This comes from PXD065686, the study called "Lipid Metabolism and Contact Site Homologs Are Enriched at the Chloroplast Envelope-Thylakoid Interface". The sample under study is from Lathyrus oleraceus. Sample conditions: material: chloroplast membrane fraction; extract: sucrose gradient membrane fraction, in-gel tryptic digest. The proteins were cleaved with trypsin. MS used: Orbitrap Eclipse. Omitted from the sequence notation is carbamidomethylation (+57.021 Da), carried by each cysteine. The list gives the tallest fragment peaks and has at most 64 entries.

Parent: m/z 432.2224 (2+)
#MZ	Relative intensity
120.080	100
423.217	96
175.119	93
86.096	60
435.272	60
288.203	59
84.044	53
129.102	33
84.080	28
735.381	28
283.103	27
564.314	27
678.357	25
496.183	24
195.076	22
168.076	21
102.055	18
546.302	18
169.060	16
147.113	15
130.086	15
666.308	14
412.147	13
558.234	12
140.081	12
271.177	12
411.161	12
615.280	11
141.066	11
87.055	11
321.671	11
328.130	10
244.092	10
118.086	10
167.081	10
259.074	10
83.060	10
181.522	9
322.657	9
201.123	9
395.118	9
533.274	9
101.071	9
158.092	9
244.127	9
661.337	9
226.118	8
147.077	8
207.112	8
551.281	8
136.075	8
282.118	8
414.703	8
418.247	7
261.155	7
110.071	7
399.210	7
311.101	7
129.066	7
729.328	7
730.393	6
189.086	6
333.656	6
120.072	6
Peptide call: QGNEFIR
Confidence in the match: 99%
Modified residues: none
Formula: C37H58N12O12
Calculated mass: 862.4297 Da
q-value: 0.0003
Residues the ladder does not order: none
Fragment matches:
84.044  Imm-E-H2O
86.096  Imm-L/I
87.055  Imm-N
101.071  a_1
102.055  Imm-E
120.080  Imm-F
158.092  a_2
168.076  b_2-H2O
169.060  b_2-NH3
175.119  y_1
244.092  internal-NE
271.177  y_2-NH3
282.118  b_3-H2O
283.103  b_3-NH3
288.203  y_2
411.161  b_4-H2O
412.147  b_4-NH3
418.247  y_3-NH3
423.217  precursor-H2O(2+)
435.272  y_3
546.302  y_4-H2O
558.234  b_5-H2O
564.314  y_4
661.337  y_5-NH3
678.357  y_5
735.381  y_6